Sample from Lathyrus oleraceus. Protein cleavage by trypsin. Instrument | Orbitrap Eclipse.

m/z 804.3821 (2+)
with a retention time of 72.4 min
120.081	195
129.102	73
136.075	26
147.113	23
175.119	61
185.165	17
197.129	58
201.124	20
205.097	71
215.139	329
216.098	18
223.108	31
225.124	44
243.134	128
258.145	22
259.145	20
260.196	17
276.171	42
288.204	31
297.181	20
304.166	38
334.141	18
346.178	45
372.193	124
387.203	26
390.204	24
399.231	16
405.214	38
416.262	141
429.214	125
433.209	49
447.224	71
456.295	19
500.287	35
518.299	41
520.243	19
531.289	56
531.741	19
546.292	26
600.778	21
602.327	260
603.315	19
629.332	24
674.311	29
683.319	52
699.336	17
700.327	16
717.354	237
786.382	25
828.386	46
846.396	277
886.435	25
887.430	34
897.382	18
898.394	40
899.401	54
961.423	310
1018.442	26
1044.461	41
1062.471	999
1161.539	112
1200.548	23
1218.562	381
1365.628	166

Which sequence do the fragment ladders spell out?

Neutral mass 1606.750 Da (precursor m/z 804.3821, 2+).

y ladder as read from the C-terminus, with water plus a proton (19.018) as the base:
y1 175.119: +156.101 = R
y2 288.204: +113.085 = L/I
y3 416.262: +128.058 = Q
y4 531.289: +115.027 = D
y5 602.327: +71.038 = A
y6 717.354: +115.027 = D
y7 846.396: +129.042 = E
y8 961.423: +115.027 = D
y9 1062.471: +101.048 = T
y10 1161.539: +99.068 = V
y11 1218.562: +57.023 = G
y12 1365.628: +147.066 = F
From the last y ion to the whole peptide (MH+): 242.13 = a gap (could be E + L/I, or K + N, in either order)

b fragments, read from the N-terminus, starting with one proton (1.007):
b2 243.134: +242.127 = a gap (could be E + L/I, or K + N, in either order)
b3 390.204: +147.070 = F
b4 447.224: +57.020 = G
b5 546.292: +99.068 = V

From these steps alone: <gap 242.127>FGVTDEDADQLR. I and L are not distinguished.

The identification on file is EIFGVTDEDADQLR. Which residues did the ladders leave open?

Gap 242.127 -> EI (242.127)
The peptide's calculated mass is 1606.747 Da.

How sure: secure, 99%
What each peak is:
y9+: 1062.471
y11+: 1218.562
a2+: 215.139
y8+: 961.423
y7+: 846.396
y5+: 602.327
y6+: 717.354
imm. F: 120.081
y12+: 1365.628
y3+: 416.262
b2+: 243.134
b4-H2O+: 429.214
b3-H2O+: 372.193
y10+: 1161.539
b4+: 447.224
int. FG: 205.097
y1+: 175.119
y4+: 531.289
y12++: 683.319
y7-H2O+: 828.386
b2-H2O+: 225.124
y9-H2O+: 1044.461
a5+: 518.299
int. FGVT: 405.214
int. FGV: 304.166
y2+: 288.204
y12-H2O++: 674.311
b5+: 546.292
b3+: 390.204
b6-H2O+: 629.332
y11-H2O+: 1200.548
int. GVT: 258.145
y11-H2O++: 600.778
int. VT: 201.124
y9++: 531.741
y3-NH3+: 399.231
y6-NH3+: 700.327